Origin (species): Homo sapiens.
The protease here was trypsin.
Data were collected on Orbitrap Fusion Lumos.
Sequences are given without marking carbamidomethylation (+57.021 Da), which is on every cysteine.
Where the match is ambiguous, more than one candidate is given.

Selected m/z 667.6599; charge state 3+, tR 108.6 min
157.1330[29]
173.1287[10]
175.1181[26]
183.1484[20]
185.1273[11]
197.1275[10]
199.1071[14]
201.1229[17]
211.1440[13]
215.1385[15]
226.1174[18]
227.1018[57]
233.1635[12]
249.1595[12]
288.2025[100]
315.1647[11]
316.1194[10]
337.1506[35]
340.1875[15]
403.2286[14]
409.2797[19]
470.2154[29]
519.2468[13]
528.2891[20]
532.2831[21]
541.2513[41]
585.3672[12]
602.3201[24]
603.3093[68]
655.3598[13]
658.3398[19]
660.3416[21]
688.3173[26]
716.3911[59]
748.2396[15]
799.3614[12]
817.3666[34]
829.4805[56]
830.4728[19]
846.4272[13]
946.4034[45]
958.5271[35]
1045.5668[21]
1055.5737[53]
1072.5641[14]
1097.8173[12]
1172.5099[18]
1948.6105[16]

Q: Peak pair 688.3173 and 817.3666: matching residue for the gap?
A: The observed gap, 129.0493, agrees with the residue mass of glutamate (E), 129.0426.

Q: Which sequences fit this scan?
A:
* GGHFAAFEEPELLAQ[+0.9840]DIR (98%)

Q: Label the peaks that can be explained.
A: 157.1330 internal LA-CO, 175.1181 y1, 185.1273 internal LA, 199.1071 internal EP-CO, 227.1018 internal EP, 288.2025 y2, 340.1875 internal PEL, 403.2286 y3, 470.2154 b5, 528.2891 y9²⁺, 541.2513 b6, 603.3093 y5, 688.3173 b7, 716.3911 y6, 799.3614 b8-H2O, 817.3666 b8, 829.4805 y7, 946.4034 b9, 958.5271 y8, 1055.5737 y9, 1172.5099 b11